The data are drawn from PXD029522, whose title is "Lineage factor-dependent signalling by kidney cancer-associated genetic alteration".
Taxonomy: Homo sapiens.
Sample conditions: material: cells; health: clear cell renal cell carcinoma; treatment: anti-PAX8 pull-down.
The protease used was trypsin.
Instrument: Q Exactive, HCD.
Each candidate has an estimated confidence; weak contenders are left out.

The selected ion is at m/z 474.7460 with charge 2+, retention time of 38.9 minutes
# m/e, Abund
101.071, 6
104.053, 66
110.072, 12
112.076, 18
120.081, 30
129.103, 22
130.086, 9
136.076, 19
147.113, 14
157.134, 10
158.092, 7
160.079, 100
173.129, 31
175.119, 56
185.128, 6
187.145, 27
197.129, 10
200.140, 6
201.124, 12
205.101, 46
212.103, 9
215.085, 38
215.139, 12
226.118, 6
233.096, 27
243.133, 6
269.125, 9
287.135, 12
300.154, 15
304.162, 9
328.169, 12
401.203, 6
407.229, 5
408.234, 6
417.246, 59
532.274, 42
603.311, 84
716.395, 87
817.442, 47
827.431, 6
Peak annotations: 175.119 [y1 +R]; 304.162 [y2 +E]; 417.246 [y3 +I]; 532.274 [y4 +D]; 603.311 [y5 +A]; 716.395 [y6 +L]; 817.442 [y7 +T]; 233.096 [b2 +MT]; 158.092 [y1-NH3]; 287.135 [y2-NH3]; 215.085 [b2-H2O]; 328.169 [b3-H2O]; 205.101 [a2]; 157.134 [LA-CO internal]; 185.128 [LA internal]; 187.145 [TL-CO internal]; 197.129 [TL-H2O internal]; 215.139 [TL internal]; 243.133 [IE internal]; 300.154 [LAD internal]; 401.203 [TLAD internal]; 104.053 [immonium M]
Best hit: MTLADIER
Reliability: 99%
Elemental formula: C39H69N11O14S
Theoretical neutral mass: 947.4746 Da
Precursor error: +3.0 ppm
Intensity explained: 68%
Bond coverage: 7 of 7
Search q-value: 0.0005
Protein: Electrogenic aspartate/glutamate antiporter SLC25A13, mitochondrial (SLC25A13, Q9UJS0)
Position in protein: 285-292